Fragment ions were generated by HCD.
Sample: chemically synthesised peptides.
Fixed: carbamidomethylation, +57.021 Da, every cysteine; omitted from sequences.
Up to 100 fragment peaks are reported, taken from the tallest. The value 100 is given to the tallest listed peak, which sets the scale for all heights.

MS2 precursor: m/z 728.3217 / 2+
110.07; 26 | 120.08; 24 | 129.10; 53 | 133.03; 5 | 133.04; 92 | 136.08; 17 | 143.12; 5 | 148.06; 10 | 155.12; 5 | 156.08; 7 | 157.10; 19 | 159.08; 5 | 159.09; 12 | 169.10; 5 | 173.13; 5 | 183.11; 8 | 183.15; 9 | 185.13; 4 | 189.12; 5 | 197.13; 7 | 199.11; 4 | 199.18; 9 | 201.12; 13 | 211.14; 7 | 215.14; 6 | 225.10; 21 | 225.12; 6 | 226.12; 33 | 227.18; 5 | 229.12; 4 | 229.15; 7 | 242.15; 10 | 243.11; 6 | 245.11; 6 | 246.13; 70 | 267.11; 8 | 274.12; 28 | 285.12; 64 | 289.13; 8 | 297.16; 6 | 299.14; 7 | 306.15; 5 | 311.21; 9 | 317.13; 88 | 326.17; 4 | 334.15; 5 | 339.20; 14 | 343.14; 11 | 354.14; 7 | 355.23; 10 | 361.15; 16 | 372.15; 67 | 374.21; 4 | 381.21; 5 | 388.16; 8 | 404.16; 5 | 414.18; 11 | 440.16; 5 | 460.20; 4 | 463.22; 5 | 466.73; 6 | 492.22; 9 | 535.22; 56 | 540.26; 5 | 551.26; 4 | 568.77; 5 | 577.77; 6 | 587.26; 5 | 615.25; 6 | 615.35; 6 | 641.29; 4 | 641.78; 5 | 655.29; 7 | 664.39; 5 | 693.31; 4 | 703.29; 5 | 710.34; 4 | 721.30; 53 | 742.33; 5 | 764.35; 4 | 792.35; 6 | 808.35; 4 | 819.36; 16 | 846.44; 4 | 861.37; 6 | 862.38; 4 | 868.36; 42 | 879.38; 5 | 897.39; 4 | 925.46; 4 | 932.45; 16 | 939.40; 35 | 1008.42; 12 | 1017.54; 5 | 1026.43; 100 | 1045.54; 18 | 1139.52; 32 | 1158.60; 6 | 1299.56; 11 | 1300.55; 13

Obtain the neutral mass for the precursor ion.
From (m/z − 1.00728) × 2 we get 1454.629 Da.

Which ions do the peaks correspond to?
110.07 [imm(H)], 120.08 [imm(F)], 129.10 [a2+], 133.04 [imm(C(cam))], 136.08 [imm(Y)], 148.06 [y1+], 157.10 [b2+], 159.08 [int(SA)], 159.09 [imm(W)], 173.13 [int(LS-CO)], 183.11 [int(LS-H2O)], 201.12 [int(LS)], 225.10 [int(SH)], 246.13 [int(CL-CO)], 267.11 [y2-H2O+], 274.12 [int(CL)], 285.12 [y2+], 289.13 [a3+], 317.13 [b3+], 334.15 [int(FW)], 343.14 [int(CLS-H2O)], 354.14 [y3-H2O+], 361.15 [int(CLS)], 372.15 [y3+], 388.16 [int(YSH)], 492.22 [int(SAFW)], 535.22 [y4+], 703.29 [y5-H2O+], 721.30 [y5+], 868.36 [y6+], 939.40 [y7+], 1008.42 [y8-H2O+], 1026.43 [y8+], 1139.52 [y9+]

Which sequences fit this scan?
{"GVCLSAFWYSHE": "99%"}

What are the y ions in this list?
y1, y2, y3, y4, y5, y6, y7, y8 and y9.

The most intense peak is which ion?
What appears at m/z 1026.43 is y8+, namely the last 8 residues (SAFWYSHE), charge 1+.

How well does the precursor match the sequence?
The calculated m/z equals 728.3217; accordingly, the error equals 0.0 ppm.

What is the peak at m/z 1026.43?
That's y8+ at m/z 1026.43, in other words the last 8 residues (SAFWYSHE), charge 1+.